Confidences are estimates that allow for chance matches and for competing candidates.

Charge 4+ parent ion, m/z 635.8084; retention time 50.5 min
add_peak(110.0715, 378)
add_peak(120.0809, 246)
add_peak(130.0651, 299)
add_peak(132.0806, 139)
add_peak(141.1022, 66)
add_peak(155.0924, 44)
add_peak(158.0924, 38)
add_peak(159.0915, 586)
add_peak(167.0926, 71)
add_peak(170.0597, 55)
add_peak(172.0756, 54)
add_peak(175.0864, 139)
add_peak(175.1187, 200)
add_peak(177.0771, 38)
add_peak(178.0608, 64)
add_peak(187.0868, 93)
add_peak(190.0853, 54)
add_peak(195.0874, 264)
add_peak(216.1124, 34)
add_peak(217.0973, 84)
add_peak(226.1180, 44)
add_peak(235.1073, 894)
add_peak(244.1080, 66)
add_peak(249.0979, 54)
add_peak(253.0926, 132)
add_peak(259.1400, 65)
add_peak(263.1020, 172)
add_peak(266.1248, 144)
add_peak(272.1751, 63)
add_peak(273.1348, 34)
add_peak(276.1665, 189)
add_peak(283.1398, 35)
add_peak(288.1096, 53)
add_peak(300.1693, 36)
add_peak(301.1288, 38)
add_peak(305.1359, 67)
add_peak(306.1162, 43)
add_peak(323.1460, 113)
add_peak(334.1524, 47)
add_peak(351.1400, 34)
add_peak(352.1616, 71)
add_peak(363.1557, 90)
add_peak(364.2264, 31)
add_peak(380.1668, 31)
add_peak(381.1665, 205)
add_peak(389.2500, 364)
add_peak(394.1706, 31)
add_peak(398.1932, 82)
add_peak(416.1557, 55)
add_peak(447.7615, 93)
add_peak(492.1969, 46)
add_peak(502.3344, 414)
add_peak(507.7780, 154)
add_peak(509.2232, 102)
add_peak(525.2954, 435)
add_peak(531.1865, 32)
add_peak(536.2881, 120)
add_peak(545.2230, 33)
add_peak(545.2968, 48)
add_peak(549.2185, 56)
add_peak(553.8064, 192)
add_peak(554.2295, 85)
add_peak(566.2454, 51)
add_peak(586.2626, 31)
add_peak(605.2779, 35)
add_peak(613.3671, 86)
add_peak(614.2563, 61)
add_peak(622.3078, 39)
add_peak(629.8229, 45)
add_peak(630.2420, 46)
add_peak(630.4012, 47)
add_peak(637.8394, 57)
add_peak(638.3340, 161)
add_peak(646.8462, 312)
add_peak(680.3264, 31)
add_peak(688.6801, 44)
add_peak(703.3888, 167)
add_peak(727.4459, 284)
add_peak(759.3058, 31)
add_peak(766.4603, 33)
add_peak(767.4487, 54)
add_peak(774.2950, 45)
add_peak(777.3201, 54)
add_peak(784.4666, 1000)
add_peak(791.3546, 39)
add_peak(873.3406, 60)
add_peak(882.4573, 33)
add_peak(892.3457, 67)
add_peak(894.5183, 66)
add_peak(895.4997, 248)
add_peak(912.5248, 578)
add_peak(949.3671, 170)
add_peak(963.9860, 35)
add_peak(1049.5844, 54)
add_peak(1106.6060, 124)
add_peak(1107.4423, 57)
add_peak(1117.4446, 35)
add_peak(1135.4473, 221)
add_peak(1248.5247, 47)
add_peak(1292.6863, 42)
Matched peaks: 110.07 (imm. H); 120.08 (imm. F); 158.09 (y1-NH3); 159.09 (imm. W); 167.09 (GH-CO internal); 175.12 (y1); 195.09 (GH internal); 216.11 (GW-CO internal); 226.12 (PQ internal); 235.11 (a2); 244.11 (GW internal); 253.09 (DH internal); 259.14 (y2-NH3); 263.10 (b2); 266.12 (HQ internal); 272.18 (WI-CO internal); 273.13 (HY-CO internal); 276.17 (y2); 283.14 (QGP internal); 300.17 (WI internal); 301.13 (HY internal); 323.15 (GHQ internal); 352.16 (VDH internal); 364.23 (y6++); 380.17 (GHQG internal); 381.17 (WGH internal); 389.25 (y3); 416.16 (DHY internal); 447.76 (y8-H2O++); 502.33 (y4); 509.22 (WGHQ internal); 525.30 (y9++); 531.19 (DHYN(+0.98) internal); 545.30 (y10-NH3++); 553.81 (y10++); 586.26 (a5); 613.37 (y5-NH3); 614.26 (b5); 637.84 (y11-H2O++); 638.33 (y11-NH3++); 646.85 (y11++); 688.68 (y17+++); 703.39 (y12++); 727.45 (y6); 759.31 (b6-H2O); 766.46 (y7-H2O); 777.32 (b6); 784.47 (y7); 882.46 (y15++); 892.35 (b7); 894.52 (y8-H2O); 895.50 (y8-NH3); 912.52 (y8); 949.37 (b8); 963.99 (y16++); 1049.58 (y9); 1106.61 (y10); 1117.44 (b9-H2O); 1135.45 (b9); 1248.52 (b10); 1292.69 (y11)
Assignment: DFVDHYN(+0.98)GWIWGHQGPQLLTR
Confidence: 0.99
Mods: deamidation on N7
Elemental formula: C118H162N32O32
Mass error: +0.5 ppm
Protein match: Lactosylceramide 4-alpha-galactosyltransferase (A4GALT, Q9NPC4)
Neutral mass: 2539.204 Da
Residues whose order the peaks leave open: D1-F2, V3-D4, P16-Q17

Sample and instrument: Organism(s): Homo sapiens. Protease: trypsin. Which fragmentation method? HCD.